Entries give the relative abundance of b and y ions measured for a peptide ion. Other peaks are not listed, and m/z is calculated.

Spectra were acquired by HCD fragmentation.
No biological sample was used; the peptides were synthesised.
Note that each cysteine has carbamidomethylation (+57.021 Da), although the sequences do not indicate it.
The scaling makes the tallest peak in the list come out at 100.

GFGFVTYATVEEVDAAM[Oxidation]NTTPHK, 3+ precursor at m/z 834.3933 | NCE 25
147.113 3 y1
205.097 24 b2
262.119 33 b3
284.172 2 y2
381.224 26 y3
409.187 22 b4
458.221 2 y8^2
482.272 8 y4
493.740 3 y9^2
508.255 19 b5
551.253 2 y10^2
583.320 3 y5
600.788 2 y11^2
609.303 8 b6
665.309 5 y12^2
697.363 5 y6
729.830 6 y13^2
772.366 3 b7
779.364 6 y14^2
829.888 22 y15^2
843.404 2 b8
844.398 10 y7
865.407 34 y16^2
915.435 13 y8
946.938 39 y17^2
986.472 12 y9
997.462 100 y18^2
1046.996 63 y19^2
1101.499 20 y10
1120.531 7 y20^2
1149.041 25 y21^2
1200.568 10 y11
1329.610 7 y12
1458.653 14 y13
1557.721 3 y14
1658.769 2 y15
1729.806 1 y16

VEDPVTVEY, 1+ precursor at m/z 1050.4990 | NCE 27
229.118 12 b2
311.124 16 y2
344.145 49 b3
410.192 2 y3
441.198 49 b4
511.240 12 y4
540.266 56 b5
641.314 100 b6
707.361 47 y6
740.383 95 b7
822.388 5 y7
869.425 30 b8

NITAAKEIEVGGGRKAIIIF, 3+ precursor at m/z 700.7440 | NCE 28
166.086 29 y1
228.134 84 b2
279.170 58 y2
329.182 18 b3
364.701 1 b7^2
392.254 2 y3
400.219 8 b4
421.243 1 b8^2
471.256 9 b5
485.764 9 b9^2
505.338 1 y4
516.322 2 y10^2
535.298 5 b10^2
563.809 2 b11^2
565.856 15 y11^2
599.351 9 b6
630.377 4 y12^2
686.919 5 y13^2
698.881 2 b14^2
728.394 9 b7
751.440 11 y14^2
762.928 3 b15^2
815.488 15 y15^2
841.478 11 b8
851.007 23 y16^2
854.989 87 b17^2
886.525 24 y17^2
911.531 80 b18^2
917.593 1 y8
937.049 100 y18^2
968.073 11 b19^2
970.520 20 b9
974.615 2 y9
993.591 1 y19^2
1031.636 10 y10
1069.589 3 b10
1126.610 1 b11
1130.704 4 y11
1259.747 3 y12
1372.831 2 y13
1501.874 2 y14

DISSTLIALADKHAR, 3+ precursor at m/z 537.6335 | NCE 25
229.118 10 b2
316.150 1 b3
497.793 2 y9^2
554.335 3 y10^2
604.859 4 y11^2
648.375 10 y12^2
683.372 2 b13^2
691.891 100 y13^2
697.374 1 y6
881.495 2 y8

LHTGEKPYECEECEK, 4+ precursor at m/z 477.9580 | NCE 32
147.113 31 y1
251.150 100 b2
276.155 14 y2
352.198 15 b3
436.186 67 y3
463.740 29 b8^2
528.261 30 b9^2
538.262 13 b5
565.229 56 y4
608.277 13 b10^2
666.357 8 b6
672.798 9 b11^2
694.271 20 y5
854.302 8 y6